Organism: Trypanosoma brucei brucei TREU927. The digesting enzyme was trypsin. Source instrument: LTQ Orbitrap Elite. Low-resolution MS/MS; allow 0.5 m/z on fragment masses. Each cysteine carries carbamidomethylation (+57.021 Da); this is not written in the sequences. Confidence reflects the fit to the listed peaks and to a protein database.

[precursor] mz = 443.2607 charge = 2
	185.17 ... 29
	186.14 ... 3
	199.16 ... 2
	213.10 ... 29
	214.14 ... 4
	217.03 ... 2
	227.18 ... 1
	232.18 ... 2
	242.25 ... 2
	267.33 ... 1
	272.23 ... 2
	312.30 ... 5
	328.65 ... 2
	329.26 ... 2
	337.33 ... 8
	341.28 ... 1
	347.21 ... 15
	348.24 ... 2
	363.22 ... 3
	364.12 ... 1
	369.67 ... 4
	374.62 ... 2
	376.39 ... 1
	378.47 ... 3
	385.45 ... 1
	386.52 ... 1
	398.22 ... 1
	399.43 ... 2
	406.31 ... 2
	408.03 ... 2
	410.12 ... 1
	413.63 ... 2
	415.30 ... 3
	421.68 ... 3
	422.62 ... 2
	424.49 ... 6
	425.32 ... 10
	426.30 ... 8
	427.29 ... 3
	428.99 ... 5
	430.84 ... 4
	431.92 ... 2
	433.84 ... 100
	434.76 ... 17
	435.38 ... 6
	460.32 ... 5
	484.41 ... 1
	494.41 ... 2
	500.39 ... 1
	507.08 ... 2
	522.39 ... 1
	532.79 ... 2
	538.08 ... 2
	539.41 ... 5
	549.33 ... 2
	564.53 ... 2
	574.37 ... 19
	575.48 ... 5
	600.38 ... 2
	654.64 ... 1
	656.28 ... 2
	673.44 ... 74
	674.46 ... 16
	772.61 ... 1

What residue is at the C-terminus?
R, arginine.

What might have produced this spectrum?
IVVGGAVDR
Assignment confidence: fairly high
Close rivals: none found

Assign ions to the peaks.
433.84 [precursor-H2O++], 673.44 [y7], 185.17 [a2], 213.10 [b2], 574.37 [y6], 674.46 [y7 M+1], 337.33 [y7++], 426.30 [b5], 312.30 [b3], 575.48 [y6 M+1], 460.32 [y4], 272.23 [y2-H2O]

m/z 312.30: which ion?
The ion at m/z 312.30 is b3, corresponding to the first 3 residues (IVV), charge 1+.

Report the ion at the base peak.
The ion precursor-H2O++ accounts for m/z 433.84: the whole peptide after loss of water.

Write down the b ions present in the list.
b2, b3 and b5.